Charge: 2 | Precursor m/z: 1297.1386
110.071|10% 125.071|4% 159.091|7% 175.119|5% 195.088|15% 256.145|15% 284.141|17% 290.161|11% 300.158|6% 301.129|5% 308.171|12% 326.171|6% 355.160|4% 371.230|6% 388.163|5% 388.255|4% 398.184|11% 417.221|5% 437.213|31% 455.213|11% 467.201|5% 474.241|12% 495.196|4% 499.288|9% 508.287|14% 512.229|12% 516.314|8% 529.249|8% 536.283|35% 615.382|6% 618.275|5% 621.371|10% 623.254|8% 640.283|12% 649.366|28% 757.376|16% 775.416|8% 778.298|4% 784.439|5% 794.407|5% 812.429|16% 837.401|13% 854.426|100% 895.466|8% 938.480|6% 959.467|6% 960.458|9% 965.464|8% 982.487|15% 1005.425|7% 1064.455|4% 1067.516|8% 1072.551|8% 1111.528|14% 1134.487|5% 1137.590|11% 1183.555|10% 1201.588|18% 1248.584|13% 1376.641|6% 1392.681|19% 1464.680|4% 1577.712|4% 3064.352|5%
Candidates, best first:
* HGLEVIYM(ox)IEPIDEYC(cam)VQQLK - 0.99
Mods: oxidation on M8 and carbamidomethylation on C16
Monoisotopic mass: 2592.2604 Da
Cleavages seen: 15 of 20
Order not fixed by the main ion series: H1-G2, P11-D13, Q19-K21
Marked peaks:
110.071|10% [H immonium] 125.071|4% [unknown] 159.091|7% [unknown] 175.119|5% [unknown] 195.088|15% [b2] 256.145|15% [unknown] 284.141|17% [unknown] 290.161|11% [b3-H2O] 300.158|6% [unknown] 301.129|5% [unknown] 308.171|12% [b3] 326.171|6% [internal-PID] 355.160|4% [unknown] 371.230|6% [y3-NH3] 388.163|5% [internal-C(cam)VQ] 388.255|4% [y3] 398.184|11% [unknown] 417.221|5% [unknown] 437.213|31% [b4] 455.213|11% [internal-EPID] 467.201|5% [unknown] 474.241|12% [unknown] 495.196|4% [unknown] 499.288|9% [y4-NH3] 508.287|14% [a5] 512.229|12% [unknown] 516.314|8% [y4] 529.249|8% [unknown] 536.283|35% [b5] 615.382|6% [y5] 618.275|5% [internal-PIDEY] 621.371|10% [a6] 623.254|8% [unknown] 640.283|12% [unknown] 649.366|28% [b6] 757.376|16% [unknown] 775.416|8% [y6] 778.298|4% [unknown] 784.439|5% [a7] 794.407|5% [unknown] 812.429|16% [b7] 837.401|13% [unknown] 854.426|100% [unknown] 895.466|8% [b8-CH4SO] 938.480|6% [y7] 959.467|6% [b8] 960.458|9% [unknown] 965.464|8% [unknown] 982.487|15% [unknown] 1005.425|7% [unknown] 1064.455|4% [unknown] 1067.516|8% [y8] 1072.551|8% [b9] 1111.528|14% [unknown] 1134.487|5% [unknown] 1137.590|11% [b10-CH4SO] 1183.555|10% [unknown] 1201.588|18% [b10] 1248.584|13% [unknown] 1376.641|6% [unknown] 1392.681|19% [y11] 1464.680|4% [unknown] 1577.712|4% [unknown] 3064.352|5% [unknown]

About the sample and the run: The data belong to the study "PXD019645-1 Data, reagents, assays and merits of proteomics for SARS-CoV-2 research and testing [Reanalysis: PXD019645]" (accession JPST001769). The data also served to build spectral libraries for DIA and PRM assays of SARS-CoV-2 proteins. Enzyme: trypsin. The mass spectrometer used for acquisition was Orbitrap Fusion Lumos.